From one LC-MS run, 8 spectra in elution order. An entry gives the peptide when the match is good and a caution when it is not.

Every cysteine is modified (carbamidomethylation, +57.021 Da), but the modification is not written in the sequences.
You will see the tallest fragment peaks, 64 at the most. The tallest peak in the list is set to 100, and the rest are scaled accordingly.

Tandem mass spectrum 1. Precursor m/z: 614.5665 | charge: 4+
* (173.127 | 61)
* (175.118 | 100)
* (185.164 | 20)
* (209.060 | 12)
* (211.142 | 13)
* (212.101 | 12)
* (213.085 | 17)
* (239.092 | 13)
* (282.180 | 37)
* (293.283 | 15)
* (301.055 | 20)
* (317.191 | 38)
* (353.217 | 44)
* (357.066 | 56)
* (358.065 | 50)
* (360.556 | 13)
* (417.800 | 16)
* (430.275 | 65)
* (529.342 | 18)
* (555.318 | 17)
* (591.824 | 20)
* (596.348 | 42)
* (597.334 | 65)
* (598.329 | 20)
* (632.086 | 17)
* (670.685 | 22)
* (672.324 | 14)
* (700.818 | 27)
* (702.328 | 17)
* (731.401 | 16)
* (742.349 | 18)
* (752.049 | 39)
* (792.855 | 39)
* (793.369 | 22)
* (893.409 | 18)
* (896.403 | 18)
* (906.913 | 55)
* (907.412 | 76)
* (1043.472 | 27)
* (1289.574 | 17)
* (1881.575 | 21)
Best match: TVEDELPRREDEDVELVIAAR selected as M+1, probable, 90%
PTMs: none
Bond coverage: 8 of 20
Protein match: Sigma54 dependent transcriptional regulator (NITMOv2_4539, A0A0K2GIZ2)
Observed mass: 2454.237 Da (M+1 peak)
Labelled peaks:
* (173.127 | 61) a2
* (175.118 | 100) y1
* (185.164 | 20) unassigned
* (209.060 | 12) unassigned
* (211.142 | 13) unassigned
* (212.101 | 12) unassigned
* (213.085 | 17) unassigned
* (239.092 | 13) unassigned
* (282.180 | 37) unassigned
* (293.283 | 15) unassigned
* (301.055 | 20) unassigned
* (317.191 | 38) y3
* (353.217 | 44) unassigned
* (357.066 | 56) unassigned
* (358.065 | 50) unassigned
* (360.556 | 13) unassigned
* (417.800 | 16) unassigned
* (430.275 | 65) y4
* (529.342 | 18) y5
* (555.318 | 17) unassigned
* (591.824 | 20) unassigned
* (596.348 | 42) unassigned
* (597.334 | 65) unassigned
* (598.329 | 20) unassigned
* (632.086 | 17) unassigned
* (670.685 | 22) y17+++
* (672.324 | 14) unassigned
* (700.818 | 27) unassigned
* (702.328 | 17) unassigned
* (731.401 | 16) unassigned
* (742.349 | 18) unassigned
* (752.049 | 39) y19+++
* (792.855 | 39) b13++
* (793.369 | 22) unassigned
* (893.409 | 18) unassigned
* (896.403 | 18) unassigned
* (906.913 | 55) b15++
* (907.412 | 76) b15++ M+1
* (1043.472 | 27) unassigned
* (1289.574 | 17) unassigned
* (1881.575 | 21) unassigned

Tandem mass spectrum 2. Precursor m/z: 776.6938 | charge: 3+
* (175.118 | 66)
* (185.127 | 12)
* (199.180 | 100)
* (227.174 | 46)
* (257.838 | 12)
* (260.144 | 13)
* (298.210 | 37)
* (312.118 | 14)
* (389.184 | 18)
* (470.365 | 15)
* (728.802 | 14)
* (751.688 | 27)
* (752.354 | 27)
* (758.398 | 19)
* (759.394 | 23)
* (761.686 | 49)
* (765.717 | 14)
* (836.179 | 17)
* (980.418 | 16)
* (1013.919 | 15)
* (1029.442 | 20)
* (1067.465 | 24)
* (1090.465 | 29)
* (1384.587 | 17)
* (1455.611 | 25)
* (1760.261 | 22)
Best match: MKEEAAVLAGEMSGHMFFADR selected as M+1, probable, 90%
PTMs: none
Bond coverage: 6 of 20
Protein match: Bifunctional Phosphomannomutase/phosphoglucomutase (manB, A0A0K2GFY5)
Observed mass: 2327.060 Da (M+1 peak)
Labelled peaks:
* (175.118 | 66) y1
* (185.127 | 12) unassigned
* (199.180 | 100) unassigned
* (227.174 | 46) unassigned
* (257.838 | 12) unassigned
* (260.144 | 13) b2
* (298.210 | 37) unassigned
* (312.118 | 14) unassigned
* (389.184 | 18) b3
* (470.365 | 15) unassigned
* (728.802 | 14) unassigned
* (751.688 | 27) unassigned
* (752.354 | 27) unassigned
* (758.398 | 19) unassigned
* (759.394 | 23) unassigned
* (761.686 | 49) unassigned
* (765.717 | 14) unassigned
* (836.179 | 17) unassigned
* (980.418 | 16) unassigned
* (1013.919 | 15) unassigned
* (1029.442 | 20) unassigned
* (1067.465 | 24) y9
* (1090.465 | 29) unassigned
* (1384.587 | 17) y12
* (1455.611 | 25) y13
* (1760.261 | 22) unassigned

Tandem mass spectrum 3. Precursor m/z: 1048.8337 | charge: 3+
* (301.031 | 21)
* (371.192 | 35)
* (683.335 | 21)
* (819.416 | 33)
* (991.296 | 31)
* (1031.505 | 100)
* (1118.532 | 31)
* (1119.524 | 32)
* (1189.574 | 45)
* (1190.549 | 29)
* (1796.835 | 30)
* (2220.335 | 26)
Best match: QELAPVEDQSHISLFMEASPDSTVAATNR selected as M+1, uncertain, 60%
Observed mass: 3143.479 Da (M+1 peak)
Labelled peaks:
* (301.031 | 21) unassigned
* (371.192 | 35) b3
* (683.335 | 21) unassigned
* (819.416 | 33) y8
* (991.296 | 31) unassigned
* (1031.505 | 100) y10
* (1118.532 | 31) y11
* (1119.524 | 32) unassigned
* (1189.574 | 45) y12
* (1190.549 | 29) unassigned
* (1796.835 | 30) y17
* (2220.335 | 26) unassigned

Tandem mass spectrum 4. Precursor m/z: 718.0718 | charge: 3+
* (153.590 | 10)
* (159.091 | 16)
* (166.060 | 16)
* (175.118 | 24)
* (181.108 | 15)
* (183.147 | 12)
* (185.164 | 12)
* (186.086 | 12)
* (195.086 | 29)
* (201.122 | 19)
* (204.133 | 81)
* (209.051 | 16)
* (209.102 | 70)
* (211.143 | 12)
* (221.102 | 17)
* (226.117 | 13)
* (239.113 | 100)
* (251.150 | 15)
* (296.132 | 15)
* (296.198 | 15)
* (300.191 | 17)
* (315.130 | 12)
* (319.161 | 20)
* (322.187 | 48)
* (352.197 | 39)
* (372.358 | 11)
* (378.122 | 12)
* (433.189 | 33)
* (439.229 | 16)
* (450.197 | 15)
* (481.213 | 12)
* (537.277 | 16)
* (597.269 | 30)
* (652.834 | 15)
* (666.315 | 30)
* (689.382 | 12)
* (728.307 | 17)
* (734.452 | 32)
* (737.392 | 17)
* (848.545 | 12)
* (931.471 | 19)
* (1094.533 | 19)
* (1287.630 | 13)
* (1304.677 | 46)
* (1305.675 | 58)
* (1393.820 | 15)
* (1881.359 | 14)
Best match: AHLISLVIPLYNQLHYTR selected as M+1, secure, 99%
PTMs: none
Bond coverage: 8 of 17
Protein match: Glycosyl transferase family 2 (NITMOv2_3513, A0A0K2GG31)
Observed mass: 2151.194 Da (M+1 peak)
Labelled peaks:
* (153.590 | 10) unassigned
* (159.091 | 16) unassigned
* (166.060 | 16) unassigned
* (175.118 | 24) y1
* (181.108 | 15) a2
* (183.147 | 12) unassigned
* (185.164 | 12) unassigned
* (186.086 | 12) unassigned
* (195.086 | 29) unassigned
* (201.122 | 19) unassigned
* (204.133 | 81) unassigned
* (209.051 | 16) unassigned
* (209.102 | 70) b2
* (211.143 | 12) unassigned
* (221.102 | 17) unassigned
* (226.117 | 13) unassigned
* (239.113 | 100) unassigned
* (251.150 | 15) unassigned
* (296.132 | 15) unassigned
* (296.198 | 15) unassigned
* (300.191 | 17) int(SLV)
* (315.130 | 12) unassigned
* (319.161 | 20) unassigned
* (322.187 | 48) b3
* (352.197 | 39) unassigned
* (372.358 | 11) unassigned
* (378.122 | 12) unassigned
* (433.189 | 33) unassigned
* (439.229 | 16) y3
* (450.197 | 15) unassigned
* (481.213 | 12) unassigned
* (537.277 | 16) unassigned
* (597.269 | 30) unassigned
* (652.834 | 15) y10++
* (666.315 | 30) unassigned
* (689.382 | 12) unassigned
* (728.307 | 17) unassigned
* (734.452 | 32) b7
* (737.392 | 17) unassigned
* (848.545 | 12) unassigned
* (931.471 | 19) y7
* (1094.533 | 19) y8
* (1287.630 | 13) y10-NH3
* (1304.677 | 46) y10
* (1305.675 | 58) y10 M+1
* (1393.820 | 15) unassigned
* (1881.359 | 14) unassigned

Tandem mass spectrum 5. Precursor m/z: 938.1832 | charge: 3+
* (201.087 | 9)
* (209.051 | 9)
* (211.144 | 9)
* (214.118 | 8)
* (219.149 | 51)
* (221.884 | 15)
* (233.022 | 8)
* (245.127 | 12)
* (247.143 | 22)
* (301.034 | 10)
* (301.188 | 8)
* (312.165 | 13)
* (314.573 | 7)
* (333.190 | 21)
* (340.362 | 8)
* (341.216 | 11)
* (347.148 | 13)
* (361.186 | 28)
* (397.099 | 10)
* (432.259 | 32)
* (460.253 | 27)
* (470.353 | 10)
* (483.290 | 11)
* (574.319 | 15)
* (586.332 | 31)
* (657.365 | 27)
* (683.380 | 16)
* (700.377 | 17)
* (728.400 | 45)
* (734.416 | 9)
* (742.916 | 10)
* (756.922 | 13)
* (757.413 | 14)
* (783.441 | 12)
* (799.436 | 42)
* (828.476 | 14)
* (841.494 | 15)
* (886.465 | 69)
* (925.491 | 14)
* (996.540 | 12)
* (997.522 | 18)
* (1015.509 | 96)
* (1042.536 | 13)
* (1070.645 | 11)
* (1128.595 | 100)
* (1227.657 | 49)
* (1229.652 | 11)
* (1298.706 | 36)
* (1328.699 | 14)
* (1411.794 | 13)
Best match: VFGGVKPGVTKEEALAVLESAAASAVGPR selected as M+2, secure, 99%
PTMs: none
Bond coverage: 16 of 28
Protein match: Multidrug efflux system protein (NITMOv2_0022, A0A0K2G680)
Observed mass: 2811.528 Da (M+2 peak)
Labelled peaks:
* (201.087 | 9) int(EA)
* (209.051 | 9) unassigned
* (211.144 | 9) unassigned
* (214.118 | 8) int(GGV)
* (219.149 | 51) a2
* (221.884 | 15) unassigned
* (233.022 | 8) unassigned
* (245.127 | 12) unassigned
* (247.143 | 22) b2
* (301.034 | 10) unassigned
* (301.188 | 8) unassigned
* (312.165 | 13) y3-NH3
* (314.573 | 7) unassigned
* (333.190 | 21) a4
* (340.362 | 8) unassigned
* (341.216 | 11) unassigned
* (347.148 | 13) unassigned
* (361.186 | 28) b4
* (397.099 | 10) unassigned
* (432.259 | 32) a5
* (460.253 | 27) b5
* (470.353 | 10) unassigned
* (483.290 | 11) int(PGVTK)
* (574.319 | 15) unassigned
* (586.332 | 31) y6
* (657.365 | 27) y7
* (683.380 | 16) unassigned
* (700.377 | 17) b14++
* (728.400 | 45) y8
* (734.416 | 9) unassigned
* (742.916 | 10) unassigned
* (756.922 | 13) b15++
* (757.413 | 14) unassigned
* (783.441 | 12) b16-H2O++
* (799.436 | 42) y9
* (828.476 | 14) unassigned
* (841.494 | 15) b9
* (886.465 | 69) y10
* (925.491 | 14) unassigned
* (996.540 | 12) unassigned
* (997.522 | 18) y11-H2O
* (1015.509 | 96) y11
* (1042.536 | 13) unassigned
* (1070.645 | 11) b11
* (1128.595 | 100) y12
* (1227.657 | 49) y13
* (1229.652 | 11) unassigned
* (1298.706 | 36) y14
* (1328.699 | 14) b13
* (1411.794 | 13) y15

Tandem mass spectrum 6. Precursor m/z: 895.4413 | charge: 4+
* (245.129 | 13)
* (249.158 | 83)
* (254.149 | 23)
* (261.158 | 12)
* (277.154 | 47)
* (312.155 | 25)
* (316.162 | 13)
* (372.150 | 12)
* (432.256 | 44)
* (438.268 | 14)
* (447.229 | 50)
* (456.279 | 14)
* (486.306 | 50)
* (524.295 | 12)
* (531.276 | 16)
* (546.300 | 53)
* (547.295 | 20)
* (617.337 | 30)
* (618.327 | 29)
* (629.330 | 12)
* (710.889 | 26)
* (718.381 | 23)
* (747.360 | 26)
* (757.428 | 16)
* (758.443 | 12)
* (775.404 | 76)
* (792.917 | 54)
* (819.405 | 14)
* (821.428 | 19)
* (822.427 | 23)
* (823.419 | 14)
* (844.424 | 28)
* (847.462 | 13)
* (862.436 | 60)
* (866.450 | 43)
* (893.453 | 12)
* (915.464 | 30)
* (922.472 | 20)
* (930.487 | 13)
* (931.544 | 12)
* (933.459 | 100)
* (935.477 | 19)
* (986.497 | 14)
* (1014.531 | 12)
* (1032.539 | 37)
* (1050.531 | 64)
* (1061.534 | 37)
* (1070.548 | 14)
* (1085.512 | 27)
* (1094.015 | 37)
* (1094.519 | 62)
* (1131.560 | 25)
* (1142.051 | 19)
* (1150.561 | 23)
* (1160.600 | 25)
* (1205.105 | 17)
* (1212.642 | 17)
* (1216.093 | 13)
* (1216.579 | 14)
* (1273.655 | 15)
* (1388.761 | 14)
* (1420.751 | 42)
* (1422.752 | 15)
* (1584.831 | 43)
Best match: KHSIYWLNGLIDTEN[Deamidated]TDADIMIVASGTAVSQGR selected as M+2, outside chance, 35%; alternatively KHSIYWLNGLIDTENTDADIMIVASGTAVSQGR selected as M+3, outside chance, 30%; alternatively KHSIYWLN[Deamidated]GLIDTENTDADIMIVASGTAVSQGR selected as M+2, outside chance, 25%
A deamidated peptide is hard to tell from a heavier isotope of the unmodified one.
Protein match: Pyruvate:ferredoxin oxidoreductase alpha subunit (porA, A0A0K2G8Q9)
Observed mass: 3577.736 Da (M+2 peak)
Labelled peaks for the first candidate:
* (245.129 | 13) unassigned
* (249.158 | 83) unassigned
* (254.149 | 23) unassigned
* (261.158 | 12) unassigned
* (277.154 | 47) unassigned
* (312.155 | 25) unassigned
* (316.162 | 13) unassigned
* (372.150 | 12) unassigned
* (432.256 | 44) unassigned
* (438.268 | 14) unassigned
* (447.229 | 50) y4
* (456.279 | 14) unassigned
* (486.306 | 50) unassigned
* (524.295 | 12) unassigned
* (531.276 | 16) unassigned
* (546.300 | 53) y5
* (547.295 | 20) unassigned
* (617.337 | 30) y6
* (618.327 | 29) unassigned
* (629.330 | 12) b5
* (710.889 | 26) unassigned
* (718.381 | 23) y7
* (747.360 | 26) unassigned
* (757.428 | 16) unassigned
* (758.443 | 12) unassigned
* (775.404 | 76) y8
* (792.917 | 54) unassigned
* (819.405 | 14) unassigned
* (821.428 | 19) unassigned
* (822.427 | 23) unassigned
* (823.419 | 14) unassigned
* (844.424 | 28) y9-H2O
* (847.462 | 13) unassigned
* (862.436 | 60) y9
* (866.450 | 43) unassigned
* (893.453 | 12) b15++
* (915.464 | 30) y10-H2O
* (922.472 | 20) unassigned
* (930.487 | 13) unassigned
* (931.544 | 12) unassigned
* (933.459 | 100) y10
* (935.477 | 19) unassigned
* (986.497 | 14) unassigned
* (1014.531 | 12) y11-H2O
* (1032.539 | 37) y11
* (1050.531 | 64) unassigned
* (1061.534 | 37) unassigned
* (1070.548 | 14) unassigned
* (1085.512 | 27) b19-H2O++
* (1094.015 | 37) unassigned
* (1094.519 | 62) b19++
* (1131.560 | 25) unassigned
* (1142.051 | 19) b20-H2O++
* (1150.561 | 23) unassigned
* (1160.600 | 25) unassigned
* (1205.105 | 17) unassigned
* (1212.642 | 17) b10
* (1216.093 | 13) unassigned
* (1216.579 | 14) b21++
* (1273.655 | 15) unassigned
* (1388.761 | 14) unassigned
* (1420.751 | 42) unassigned
* (1422.752 | 15) b12-H2O
* (1584.831 | 43) unassigned

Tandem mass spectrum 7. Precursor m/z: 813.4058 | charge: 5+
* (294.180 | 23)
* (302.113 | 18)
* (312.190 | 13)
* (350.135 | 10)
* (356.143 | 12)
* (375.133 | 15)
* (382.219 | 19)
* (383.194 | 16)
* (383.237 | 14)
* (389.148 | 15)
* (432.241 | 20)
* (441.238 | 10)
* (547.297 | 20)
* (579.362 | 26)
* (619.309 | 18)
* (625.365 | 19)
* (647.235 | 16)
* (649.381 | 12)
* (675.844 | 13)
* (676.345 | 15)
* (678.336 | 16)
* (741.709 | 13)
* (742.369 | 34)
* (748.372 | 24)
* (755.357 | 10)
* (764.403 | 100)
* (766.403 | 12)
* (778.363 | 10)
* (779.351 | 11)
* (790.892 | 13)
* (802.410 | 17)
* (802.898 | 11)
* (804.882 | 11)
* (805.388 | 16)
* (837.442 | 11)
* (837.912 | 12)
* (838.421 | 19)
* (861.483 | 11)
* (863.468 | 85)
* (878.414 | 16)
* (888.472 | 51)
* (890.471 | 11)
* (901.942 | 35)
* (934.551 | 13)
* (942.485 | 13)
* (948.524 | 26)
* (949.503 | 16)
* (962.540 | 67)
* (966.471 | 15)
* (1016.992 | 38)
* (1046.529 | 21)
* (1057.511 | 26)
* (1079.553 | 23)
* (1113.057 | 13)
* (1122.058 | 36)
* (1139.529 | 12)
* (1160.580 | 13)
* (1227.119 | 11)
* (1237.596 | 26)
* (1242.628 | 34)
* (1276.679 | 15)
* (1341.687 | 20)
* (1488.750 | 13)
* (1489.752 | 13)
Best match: RPQPGIDVVCDLEEPLPLTEGAADFVYMSHVIEHVK selected as M+2, secure, 99%
PTMs: only the fixed ones
Bond coverage: 22 of 35
Protein match: Uncharacterized protein (NITMOv2_3515, A0A0K2GH28)
Observed mass: 4061.993 Da (M+2 peak)
Labelled peaks:
* (294.180 | 23) int(PLT-H2O)
* (302.113 | 18) unassigned
* (312.190 | 13) int(PLT)
* (350.135 | 10) unassigned
* (356.143 | 12) int(EEP)
* (375.133 | 15) int(VCD)
* (382.219 | 19) b3
* (383.194 | 16) int(PGID)
* (383.237 | 14) y3
* (389.148 | 15) int(CDL)
* (432.241 | 20) b8++
* (441.238 | 10) unassigned
* (547.297 | 20) unassigned
* (579.362 | 26) unassigned
* (619.309 | 18) b11++
* (625.365 | 19) y5
* (647.235 | 16) unassigned
* (649.381 | 12) b6
* (675.844 | 13) b12++
* (676.345 | 15) b12++ M+1
* (678.336 | 16) y18+++
* (741.709 | 13) unassigned
* (742.369 | 34) unassigned
* (748.372 | 24) y20+++
* (755.357 | 10) unassigned
* (764.403 | 100) b7
* (766.403 | 12) unassigned
* (778.363 | 10) unassigned
* (779.351 | 11) unassigned
* (790.892 | 13) unassigned
* (802.410 | 17) y13++
* (802.898 | 11) unassigned
* (804.882 | 11) b14++
* (805.388 | 16) b14++ M+1
* (837.442 | 11) unassigned
* (837.912 | 12) y14++
* (838.421 | 19) unassigned
* (861.483 | 11) y7
* (863.468 | 85) b8
* (878.414 | 16) unassigned
* (888.472 | 51) unassigned
* (890.471 | 11) unassigned
* (901.942 | 35) y16++
* (934.551 | 13) unassigned
* (942.485 | 13) unassigned
* (948.524 | 26) y8
* (949.503 | 16) unassigned
* (962.540 | 67) b9
* (966.471 | 15) y17++
* (1016.992 | 38) y18++
* (1046.529 | 21) unassigned
* (1057.511 | 26) unassigned
* (1079.553 | 23) y9
* (1113.057 | 13) y20-H2O++
* (1122.058 | 36) y20++
* (1139.529 | 12) unassigned
* (1160.580 | 13) unassigned
* (1227.119 | 11) y22++
* (1237.596 | 26) b11
* (1242.628 | 34) y10
* (1276.679 | 15) unassigned
* (1341.687 | 20) y11
* (1488.750 | 13) y12
* (1489.752 | 13) y12 M+1

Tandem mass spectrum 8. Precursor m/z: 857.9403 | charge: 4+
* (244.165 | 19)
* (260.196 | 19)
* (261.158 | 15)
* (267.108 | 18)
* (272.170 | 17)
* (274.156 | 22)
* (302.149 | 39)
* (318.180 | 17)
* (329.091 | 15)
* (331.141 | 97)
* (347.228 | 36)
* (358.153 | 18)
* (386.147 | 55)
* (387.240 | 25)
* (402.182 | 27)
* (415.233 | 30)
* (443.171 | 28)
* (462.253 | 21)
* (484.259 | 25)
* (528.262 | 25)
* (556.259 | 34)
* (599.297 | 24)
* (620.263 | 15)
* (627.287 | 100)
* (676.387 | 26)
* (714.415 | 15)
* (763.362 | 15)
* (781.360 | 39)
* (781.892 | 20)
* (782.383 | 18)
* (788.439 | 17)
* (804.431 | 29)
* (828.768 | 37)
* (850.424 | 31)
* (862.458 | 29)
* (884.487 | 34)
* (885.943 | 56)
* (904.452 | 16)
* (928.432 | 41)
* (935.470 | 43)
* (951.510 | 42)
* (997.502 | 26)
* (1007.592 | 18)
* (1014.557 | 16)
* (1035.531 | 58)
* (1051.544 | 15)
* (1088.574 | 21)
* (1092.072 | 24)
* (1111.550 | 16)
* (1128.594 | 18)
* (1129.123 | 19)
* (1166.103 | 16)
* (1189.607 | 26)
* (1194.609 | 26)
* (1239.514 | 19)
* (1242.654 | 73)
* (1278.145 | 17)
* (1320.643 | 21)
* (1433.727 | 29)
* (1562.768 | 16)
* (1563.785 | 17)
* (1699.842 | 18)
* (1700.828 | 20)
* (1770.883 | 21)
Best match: AFVPQCGLAPGFISIVAHELMTHFQTIDTVK selected as M+1, secure, 98%
PTMs: only the fixed ones
Bond coverage: 19 of 30
Protein match: Saccharopine dehydrogenase (NITMOv2_4412, A0A0K2GJI1)
Observed mass: 3427.732 Da (M+1 peak)
Labelled peaks:
* (244.165 | 19) unassigned
* (260.196 | 19) unassigned
* (261.158 | 15) int(FI)
* (267.108 | 18) int(HE)
* (272.170 | 17) unassigned
* (274.156 | 22) unassigned
* (302.149 | 39) int(PGF)
* (318.180 | 17) b3
* (329.091 | 15) unassigned
* (331.141 | 97) int(CGL)
* (347.228 | 36) y3
* (358.153 | 18) unassigned
* (386.147 | 55) int(PQC)
* (387.240 | 25) a4
* (402.182 | 27) int(CGLA)
* (415.233 | 30) b4
* (443.171 | 28) int(PQCG)
* (462.253 | 21) y4
* (484.259 | 25) unassigned
* (528.262 | 25) unassigned
* (556.259 | 34) unassigned
* (599.297 | 24) unassigned
* (620.263 | 15) unassigned
* (627.287 | 100) int(PQCGLA)
* (676.387 | 26) y6
* (714.415 | 15) unassigned
* (763.362 | 15) unassigned
* (781.360 | 39) unassigned
* (781.892 | 20) y13++
* (782.383 | 18) unassigned
* (788.439 | 17) unassigned
* (804.431 | 29) y7
* (828.768 | 37) y22+++
* (850.424 | 31) y14++
* (862.458 | 29) unassigned
* (884.487 | 34) unassigned
* (885.943 | 56) y15++
* (904.452 | 16) unassigned
* (928.432 | 41) unassigned
* (935.470 | 43) y16++
* (951.510 | 42) y8
* (997.502 | 26) unassigned
* (1007.592 | 18) unassigned
* (1014.557 | 16) unassigned
* (1035.531 | 58) y18++
* (1051.544 | 15) unassigned
* (1088.574 | 21) y9
* (1092.072 | 24) y19++
* (1111.550 | 16) b21-NH3++
* (1128.594 | 18) unassigned
* (1129.123 | 19) unassigned
* (1166.103 | 16) unassigned
* (1189.607 | 26) y10
* (1194.609 | 26) unassigned
* (1239.514 | 19) unassigned
* (1242.654 | 73) y22++
* (1278.145 | 17) y23++
* (1320.643 | 21) y11
* (1433.727 | 29) y12
* (1562.768 | 16) y13
* (1563.785 | 17) unassigned
* (1699.842 | 18) y14
* (1700.828 | 20) unassigned
* (1770.883 | 21) y15

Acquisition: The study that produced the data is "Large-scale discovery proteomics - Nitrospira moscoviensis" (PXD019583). The sample analysed here came from Nitrospira moscoviensis. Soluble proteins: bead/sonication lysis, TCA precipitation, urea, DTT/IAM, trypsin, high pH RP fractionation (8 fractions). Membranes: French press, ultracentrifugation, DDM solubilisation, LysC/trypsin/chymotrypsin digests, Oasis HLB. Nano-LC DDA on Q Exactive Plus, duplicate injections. Experimental condition: run type: fraction series; strain: M-1; genome: NZ_CP011801.1; material: cells; medium: NOB mineral salts medium with nitrite; setting: membrane bioreactor, steady state; extract: soluble protein fraction, high pH reversed-phase fractionated; fraction: high pH fraction 8. The proteins had been digested by trypsin.